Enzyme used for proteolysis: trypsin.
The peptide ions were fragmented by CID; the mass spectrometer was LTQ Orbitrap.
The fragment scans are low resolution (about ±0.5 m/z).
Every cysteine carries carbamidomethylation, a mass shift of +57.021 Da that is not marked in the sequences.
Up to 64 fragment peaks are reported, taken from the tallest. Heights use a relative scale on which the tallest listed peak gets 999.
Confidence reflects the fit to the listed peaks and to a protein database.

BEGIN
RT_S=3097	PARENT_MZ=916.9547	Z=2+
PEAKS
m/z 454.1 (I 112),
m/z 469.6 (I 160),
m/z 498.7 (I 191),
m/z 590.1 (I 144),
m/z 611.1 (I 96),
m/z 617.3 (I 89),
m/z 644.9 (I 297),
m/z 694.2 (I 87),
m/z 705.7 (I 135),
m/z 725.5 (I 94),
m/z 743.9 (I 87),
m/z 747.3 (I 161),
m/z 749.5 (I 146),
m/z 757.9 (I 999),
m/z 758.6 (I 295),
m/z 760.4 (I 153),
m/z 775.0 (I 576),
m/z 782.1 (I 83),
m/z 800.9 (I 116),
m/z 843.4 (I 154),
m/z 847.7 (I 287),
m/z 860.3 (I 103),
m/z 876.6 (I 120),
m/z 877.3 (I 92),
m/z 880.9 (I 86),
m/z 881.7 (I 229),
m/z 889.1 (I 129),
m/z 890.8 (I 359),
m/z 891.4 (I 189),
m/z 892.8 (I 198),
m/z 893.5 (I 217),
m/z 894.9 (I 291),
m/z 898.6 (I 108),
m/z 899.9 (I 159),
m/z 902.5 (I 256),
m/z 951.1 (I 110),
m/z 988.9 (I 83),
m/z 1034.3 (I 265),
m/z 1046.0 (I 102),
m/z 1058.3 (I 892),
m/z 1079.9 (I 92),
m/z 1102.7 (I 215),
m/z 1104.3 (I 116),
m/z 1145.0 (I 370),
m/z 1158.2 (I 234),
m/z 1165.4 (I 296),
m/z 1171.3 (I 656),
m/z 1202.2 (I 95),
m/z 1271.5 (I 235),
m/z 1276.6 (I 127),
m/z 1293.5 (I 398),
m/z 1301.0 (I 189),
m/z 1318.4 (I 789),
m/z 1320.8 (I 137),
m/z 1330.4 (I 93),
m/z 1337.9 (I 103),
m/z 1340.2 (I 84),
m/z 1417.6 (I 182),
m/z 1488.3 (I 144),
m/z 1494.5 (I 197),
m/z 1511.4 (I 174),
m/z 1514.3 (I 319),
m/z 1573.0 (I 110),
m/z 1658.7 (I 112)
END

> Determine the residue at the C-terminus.
R = arginine.

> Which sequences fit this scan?
FGNPVFLFENQFAM[Oxidation]R [near certain]

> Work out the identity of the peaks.
y6 782.1 | y8 1058.3 | y9 1171.3 | y10 1318.4 | y11 1417.6 | y12(2+) 757.9 | y14(2+) 843.4 | b10 1165.4 | b11 1293.5 | b13 1511.4 | b14 1658.7 | b9-NH3 1034.3 | b13-NH3 1494.5 | a7 747.3

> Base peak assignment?
The peak at m/z 757.9 is assigned to y12(2+), which represents the last 12 residues (PVFLFENQFAMR), charge 2+.

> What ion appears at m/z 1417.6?
m/z 1417.6 is labelled y11, which refers to the last 11 residues (VFLFENQFAMR), charge 1+.

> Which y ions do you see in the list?
y6, y8, y9, y10, y11, y12 and y14.